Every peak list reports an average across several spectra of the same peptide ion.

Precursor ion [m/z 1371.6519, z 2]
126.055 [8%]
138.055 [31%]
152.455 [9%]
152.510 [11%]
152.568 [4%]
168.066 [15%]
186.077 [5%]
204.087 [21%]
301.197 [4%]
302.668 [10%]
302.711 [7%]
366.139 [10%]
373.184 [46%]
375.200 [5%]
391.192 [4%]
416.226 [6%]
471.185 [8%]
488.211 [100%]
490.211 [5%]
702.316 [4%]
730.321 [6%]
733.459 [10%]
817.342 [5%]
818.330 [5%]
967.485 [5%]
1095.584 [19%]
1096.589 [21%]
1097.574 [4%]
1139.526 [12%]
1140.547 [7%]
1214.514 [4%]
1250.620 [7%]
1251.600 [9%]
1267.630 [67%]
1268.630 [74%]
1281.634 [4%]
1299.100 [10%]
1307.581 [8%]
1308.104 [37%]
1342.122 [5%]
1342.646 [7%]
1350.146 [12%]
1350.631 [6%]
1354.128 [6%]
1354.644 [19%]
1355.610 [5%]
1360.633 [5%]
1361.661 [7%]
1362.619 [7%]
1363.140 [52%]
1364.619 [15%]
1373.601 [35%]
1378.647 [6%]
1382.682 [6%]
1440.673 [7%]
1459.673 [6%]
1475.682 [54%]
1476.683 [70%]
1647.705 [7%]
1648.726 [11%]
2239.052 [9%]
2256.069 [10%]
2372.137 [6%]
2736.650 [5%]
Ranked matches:
  RTDDQNSPLYIGN[+0.9840]GDRAETYTGGLK - probable
PTMs: deamidation on N13
Chemical formula: C115H180N34O44
Calculated mass: 2741.2893 Da
Share of listed intensity explained: 57%
Fragment matches:
- 1095.584: y10
- 1267.630: y12 +GD
- 1382.682: y13 +N[+0.9840]
- 373.184: b3 +RTD
- 488.211: b4 +D
- 730.321: b6 +QN
- 817.342: b7 +S
- 1360.633: b12
- 1475.682: b13 +N[+0.9840]
- 1647.705: b15 +GD
- 1250.620: y12-NH3
- 471.185: b4-NH3
- 1342.646: b12-H2O
- 702.316: a6
- 1363.140: parent-NH3++
- 1096.589: y10 isotope
- 1097.574: y10 2nd isotope
- 1268.630: y12 isotope
- 1476.683: b13 isotope
- 1648.726: b15 isotope

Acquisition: The sample was taken from Escherichia coli. Fragmentation mode: HCD.